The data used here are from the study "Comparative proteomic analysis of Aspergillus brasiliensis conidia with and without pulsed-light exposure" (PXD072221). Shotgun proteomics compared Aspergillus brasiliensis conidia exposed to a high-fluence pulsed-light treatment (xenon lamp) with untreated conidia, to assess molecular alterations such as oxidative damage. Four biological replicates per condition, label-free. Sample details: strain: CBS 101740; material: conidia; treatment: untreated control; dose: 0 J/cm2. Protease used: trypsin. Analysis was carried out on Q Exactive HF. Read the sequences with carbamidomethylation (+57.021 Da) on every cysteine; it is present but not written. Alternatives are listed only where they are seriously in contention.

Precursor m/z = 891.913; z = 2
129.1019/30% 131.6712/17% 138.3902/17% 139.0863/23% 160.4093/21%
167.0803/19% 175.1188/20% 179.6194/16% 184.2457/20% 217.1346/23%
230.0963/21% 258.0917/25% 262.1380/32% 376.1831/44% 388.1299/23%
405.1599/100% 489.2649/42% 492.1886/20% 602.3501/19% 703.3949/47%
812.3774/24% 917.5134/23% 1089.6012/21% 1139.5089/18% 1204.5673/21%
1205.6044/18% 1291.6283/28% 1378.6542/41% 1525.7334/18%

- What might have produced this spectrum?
  1) CPFSSN(+0.98)GDTITLLNDK (fairly high, 90%)

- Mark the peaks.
  129.1019 -> y1-H2O, 230.0963 -> a2, 258.0917 -> b2, 262.1380 -> y2, 376.1831 -> y3, 405.1599 -> b3, 489.2649 -> y4, 492.1886 -> b4, 602.3501 -> y5, 703.3949 -> y6, 917.5134 -> y8, 1291.6283 -> y12, 1378.6542 -> y13, 1525.7334 -> y14

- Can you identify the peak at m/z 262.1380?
  The peak at m/z 262.1380 is assigned to y2, which represents the last 2 residues (DK), charge 1+.

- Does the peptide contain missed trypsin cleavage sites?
  Missed cleavages: none.

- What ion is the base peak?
  m/z 405.1599 corresponds to b3, i.e. the first 3 residues (CPF), charge 1+.

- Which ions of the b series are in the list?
  b2, b3 and b4.